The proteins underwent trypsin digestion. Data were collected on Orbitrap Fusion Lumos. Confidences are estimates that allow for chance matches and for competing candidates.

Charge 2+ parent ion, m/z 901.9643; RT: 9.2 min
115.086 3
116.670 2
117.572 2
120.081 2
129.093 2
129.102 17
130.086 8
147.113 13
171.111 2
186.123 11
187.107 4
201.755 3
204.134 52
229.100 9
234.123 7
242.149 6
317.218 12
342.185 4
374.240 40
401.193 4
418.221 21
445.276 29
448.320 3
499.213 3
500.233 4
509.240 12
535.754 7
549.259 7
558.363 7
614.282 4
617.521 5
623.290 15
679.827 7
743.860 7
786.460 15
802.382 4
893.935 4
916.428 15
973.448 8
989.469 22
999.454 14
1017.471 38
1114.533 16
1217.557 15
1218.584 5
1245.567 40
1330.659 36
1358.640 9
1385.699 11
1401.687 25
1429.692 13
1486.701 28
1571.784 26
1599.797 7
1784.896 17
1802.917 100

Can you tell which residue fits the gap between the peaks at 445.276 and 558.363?
Between the peaks lies a gap of 113.087, matching leucine or isoleucine (L/I), for which the residue mass is 113.084.

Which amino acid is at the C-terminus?
K (lysine).

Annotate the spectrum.
y1 +K 147.113
y2 +G 204.134
y3 +L 317.218
y4 +G 374.240
y5 +A 445.276
y6 +I 558.363
y8 +PM 786.460
y14 1385.699
b3 +NFR 418.221
b7 802.382
b8 +N 916.428
b9 +T 1017.471
b9(2+) 509.240
b10 +P 1114.533
b11 +M 1245.567
b11(2+) 623.290
b12 +I 1358.640
b12(2+) 679.827
b13 +A 1429.692
b14 +G 1486.701
b14(2+) 743.860
b15 +L 1599.797
y1-H2O 129.102
y1-NH3 130.086
y2-H2O 186.123
y2-NH3 187.107
b3-NH3 401.193
b9-H2O 999.454
b9-H2O(2+) 500.233
b10-NH3(2+) 549.259
b11-H2O(2+) 614.282
a2 234.123
a12 1330.659
a13 1401.687
parent 1802.917
int(GL) 171.111
int(PM) 229.100
int(IAG) 242.149
int(PMI) 342.185
int(PGTEN) 499.213
immonium F 120.081

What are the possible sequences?
NFRPGTENTPMIAGLGK
Confidence: secure
Next best: none

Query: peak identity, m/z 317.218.
The peak at m/z 317.218 is the ion y3, which here means the last 3 residues (LGK), charge 1+.